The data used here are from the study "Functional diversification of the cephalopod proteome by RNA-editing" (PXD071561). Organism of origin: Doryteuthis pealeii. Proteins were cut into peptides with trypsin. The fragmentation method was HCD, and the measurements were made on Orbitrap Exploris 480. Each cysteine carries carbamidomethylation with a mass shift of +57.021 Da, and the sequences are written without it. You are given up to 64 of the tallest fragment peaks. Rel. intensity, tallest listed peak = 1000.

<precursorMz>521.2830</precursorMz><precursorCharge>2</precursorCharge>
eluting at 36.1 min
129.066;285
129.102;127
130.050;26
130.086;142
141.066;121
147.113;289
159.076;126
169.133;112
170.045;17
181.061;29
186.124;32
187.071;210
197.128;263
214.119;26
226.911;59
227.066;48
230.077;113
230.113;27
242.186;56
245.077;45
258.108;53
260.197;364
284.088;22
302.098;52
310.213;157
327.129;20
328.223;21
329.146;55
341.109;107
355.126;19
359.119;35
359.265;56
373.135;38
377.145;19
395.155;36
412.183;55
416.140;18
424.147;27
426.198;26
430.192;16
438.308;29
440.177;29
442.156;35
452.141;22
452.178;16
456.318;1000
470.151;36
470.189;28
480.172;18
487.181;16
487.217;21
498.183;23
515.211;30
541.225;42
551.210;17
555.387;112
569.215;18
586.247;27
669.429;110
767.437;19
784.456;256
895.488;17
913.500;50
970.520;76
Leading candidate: AGQ(deam)DNVPVLK
Match probability: 99%
Modified residues: deamidation on Q3 | Molecular formula: C45H76N12O16 | Intensity explained: 83% | Source protein: Sodium/potassium-transporting ATPase subunit alpha (A4LAB2) | Observed mass: 1040.551 Da | Residues the ladder does not order: none
Matched peaks:
456.32  y4
260.20  y2
147.11  y1
129.07  b2
197.13  int VP
784.46  y7
187.07  int GQ(deam)
310.21  int PVL
130.09  y1-NH3
129.10  y1-H2O
159.08  int GQ(deam)-CO
230.08  int DN
169.13  int VP-CO
555.39  y5
669.43  y6
970.52  y9
359.27  y3
242.19  y2-H2O
329.15  int DNV
258.11  b3
302.10  int GQ(deam)D
913.50  y8
245.08  int Q(deam)D
373.14  b4
470.15  b5-NH3
359.12  int Q(deam)DN
186.12  int NV-CO
438.31  y4-H2O
230.11  a3
586.25  b6
214.12  int NV
426.20  int DNVP
767.44  y7-NH3
355.13  b4-H2O
416.14  int GQ(deam)DN
569.22  b6-NH3
895.49  y8-H2O
487.18  b5